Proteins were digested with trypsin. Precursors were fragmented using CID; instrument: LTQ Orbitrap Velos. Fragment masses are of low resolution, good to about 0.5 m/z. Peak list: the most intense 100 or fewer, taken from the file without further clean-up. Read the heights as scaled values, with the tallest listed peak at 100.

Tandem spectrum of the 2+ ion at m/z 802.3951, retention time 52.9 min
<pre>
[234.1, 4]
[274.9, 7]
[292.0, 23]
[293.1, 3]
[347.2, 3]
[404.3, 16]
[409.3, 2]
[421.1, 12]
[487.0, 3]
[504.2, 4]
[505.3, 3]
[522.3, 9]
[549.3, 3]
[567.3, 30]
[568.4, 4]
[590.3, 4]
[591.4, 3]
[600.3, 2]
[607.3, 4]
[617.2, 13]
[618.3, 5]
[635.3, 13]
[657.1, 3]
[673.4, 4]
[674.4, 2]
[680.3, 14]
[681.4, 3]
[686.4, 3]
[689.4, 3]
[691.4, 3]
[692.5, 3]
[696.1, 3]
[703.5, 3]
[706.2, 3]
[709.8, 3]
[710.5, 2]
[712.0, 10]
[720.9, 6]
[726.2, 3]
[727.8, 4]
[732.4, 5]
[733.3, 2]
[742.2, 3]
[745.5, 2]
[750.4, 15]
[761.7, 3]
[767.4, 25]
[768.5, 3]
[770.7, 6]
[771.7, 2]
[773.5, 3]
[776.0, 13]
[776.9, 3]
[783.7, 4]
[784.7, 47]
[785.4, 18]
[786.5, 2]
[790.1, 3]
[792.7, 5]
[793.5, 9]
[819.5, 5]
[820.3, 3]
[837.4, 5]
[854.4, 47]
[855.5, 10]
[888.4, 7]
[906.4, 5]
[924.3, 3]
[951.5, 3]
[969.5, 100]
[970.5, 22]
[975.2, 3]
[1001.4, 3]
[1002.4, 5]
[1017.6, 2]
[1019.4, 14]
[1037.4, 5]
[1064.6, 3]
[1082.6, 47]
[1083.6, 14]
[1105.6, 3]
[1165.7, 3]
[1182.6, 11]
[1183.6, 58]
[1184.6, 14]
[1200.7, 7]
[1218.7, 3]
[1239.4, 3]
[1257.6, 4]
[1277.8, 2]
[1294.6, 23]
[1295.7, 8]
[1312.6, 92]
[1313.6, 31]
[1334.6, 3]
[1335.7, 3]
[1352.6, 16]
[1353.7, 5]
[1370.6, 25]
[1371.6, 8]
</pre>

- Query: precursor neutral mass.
  Evaluating 2 × (m/z − 1.00728) gives 1602.776 Da.

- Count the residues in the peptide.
  Residues: 14.

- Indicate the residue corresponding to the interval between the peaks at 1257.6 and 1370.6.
  The peaks are 113.0 apart, matching leucine or isoleucine (L/I) with residue mass 113.1.

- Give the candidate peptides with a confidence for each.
  YQETLDSSIYGISK
Conf.: 0.99

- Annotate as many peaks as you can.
  y9+ 969.5
y12+ 1312.6
y11+ 1183.6
y10+ 1082.6
y8+ 854.4
y12+ iso1 1313.6
y5+ 567.3
y7+ 767.4
b12+ 1370.6
b2+ 292.0
y12-H2O+ 1294.6
y9+ iso1 970.5
b12-H2O+ 1352.6
y4+ 404.3
b6+ 750.4
b9-H2O+ 1019.4
y6+ 680.3
y11+ iso1 1184.6
y10+ iso1 1083.6
b5-H2O+ 617.2
b5+ 635.3
b3+ 421.1
b10-H2O+ 1182.6
y8+ iso1 855.5
y13-H2O++ 712.0
precursor-H2O++ 793.5
b4+ 522.3
b12+ iso1 1371.6
y12-H2O+ iso1 1295.7
b10+ 1200.7
y13++ 720.9
b9+ 1037.4
b8-H2O+ 906.4
b6-H2O+ 732.4
y2+ 234.1
y5+ iso1 568.4
b4-H2O+ 504.2
a5+ 607.3
b11+ 1257.6
y3+ 347.2
y9-H2O+ 951.5
y11-H2O+ 1165.7
y7+ iso1 768.5
y10-H2O+ 1064.6
y6+ iso1 681.4
y5-H2O+ 549.3

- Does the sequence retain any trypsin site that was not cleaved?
  Missed sites: 0.

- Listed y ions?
  y2, y3, y4, y5, y6, y7, y8, y9, y10, y11, y12 and y13.

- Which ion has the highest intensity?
  That's y9+ at m/z 969.5, in other words the last 9 residues (DSSIYGISK), charge 1+.